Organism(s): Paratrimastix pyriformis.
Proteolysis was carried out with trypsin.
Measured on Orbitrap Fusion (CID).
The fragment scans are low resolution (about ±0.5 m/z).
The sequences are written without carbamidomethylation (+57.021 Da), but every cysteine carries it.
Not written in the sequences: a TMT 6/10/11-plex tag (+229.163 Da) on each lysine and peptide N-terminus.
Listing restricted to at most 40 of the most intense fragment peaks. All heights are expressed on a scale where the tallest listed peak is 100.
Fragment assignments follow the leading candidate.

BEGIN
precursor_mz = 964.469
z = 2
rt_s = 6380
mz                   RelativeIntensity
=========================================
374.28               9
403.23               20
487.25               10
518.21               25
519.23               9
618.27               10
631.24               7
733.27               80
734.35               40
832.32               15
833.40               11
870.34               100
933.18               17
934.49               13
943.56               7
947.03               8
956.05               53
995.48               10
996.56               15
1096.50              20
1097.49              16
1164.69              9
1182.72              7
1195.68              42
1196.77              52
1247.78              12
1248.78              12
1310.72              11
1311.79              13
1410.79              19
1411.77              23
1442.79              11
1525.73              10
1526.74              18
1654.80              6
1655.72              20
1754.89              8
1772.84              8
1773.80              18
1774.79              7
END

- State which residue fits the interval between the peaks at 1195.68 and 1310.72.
  The match is aspartate (D): gap 115.04, residue mass 115.03.

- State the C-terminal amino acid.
  R, that is, arginine.

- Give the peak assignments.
  - 403.23: y3
- 518.21: y4
- 933.18: y8
- 1096.50: y9
- 1195.68: y10
- 1310.72: y11
- 374.28: b2
- 487.25: b3
- 618.27: b4
- 733.27: b5
- 832.32: b6
- 995.48: b7
- 1410.79: b11
- 1525.73: b12
- 1654.80: b13
- 519.23: y4+i
- 734.35: b5+i
- 1097.49: y9+i

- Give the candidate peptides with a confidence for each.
  #1 GSLMDVYSVNDDEVR (99%)

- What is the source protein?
  VID27 cytoplasmic protein (PAPYR_9434, A0ABQ8UDZ0), residues 680 to 694.

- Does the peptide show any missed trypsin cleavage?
  None present.